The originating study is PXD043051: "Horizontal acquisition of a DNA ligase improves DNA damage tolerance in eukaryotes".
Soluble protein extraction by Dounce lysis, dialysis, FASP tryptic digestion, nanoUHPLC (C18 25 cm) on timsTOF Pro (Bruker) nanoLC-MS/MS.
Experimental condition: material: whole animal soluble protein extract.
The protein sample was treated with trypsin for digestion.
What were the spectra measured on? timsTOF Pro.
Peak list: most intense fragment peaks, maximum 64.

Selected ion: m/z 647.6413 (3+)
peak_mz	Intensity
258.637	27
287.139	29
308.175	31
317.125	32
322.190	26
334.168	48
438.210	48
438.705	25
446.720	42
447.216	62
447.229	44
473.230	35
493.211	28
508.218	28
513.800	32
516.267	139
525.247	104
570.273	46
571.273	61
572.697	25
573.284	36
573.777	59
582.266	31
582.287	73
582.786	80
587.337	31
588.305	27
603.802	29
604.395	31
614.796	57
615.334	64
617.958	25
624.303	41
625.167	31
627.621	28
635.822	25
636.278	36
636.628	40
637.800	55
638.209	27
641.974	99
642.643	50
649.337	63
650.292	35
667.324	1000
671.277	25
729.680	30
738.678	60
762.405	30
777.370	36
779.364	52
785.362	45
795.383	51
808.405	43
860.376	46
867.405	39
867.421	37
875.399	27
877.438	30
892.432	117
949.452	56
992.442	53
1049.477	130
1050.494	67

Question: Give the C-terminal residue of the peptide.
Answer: Residue: arginine (R).

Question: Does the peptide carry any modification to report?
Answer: Modifications to report: none.

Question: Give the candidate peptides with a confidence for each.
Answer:
1. AHLGHVFDDGPQPTYMR (99%)

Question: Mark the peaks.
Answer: y4 570.273 | y5 +P 667.324 | y5^2+ 334.168 | y6 +Q 795.383 | y7 +P 892.432 | y7^2+ 446.720 | y8 +G 949.452 | b3 +AHL 322.190 | b5 +GH 516.267 | b5^2+ 258.637 | b6 +V 615.334 | b6^2+ 308.175 | b7 +F 762.405 | b8 +D 877.438 | b9 +D 992.442 | b10 +G 1049.477 | b10^2+ 525.247 | b11^2+ +P 573.777 | b12^2+ +Q 637.800 | y5-17 650.292 | y6-18 777.370 | y7-17 875.399 | y7-17^2+ 438.210 | p-17^3+ 641.974 | internal-PTYM 493.211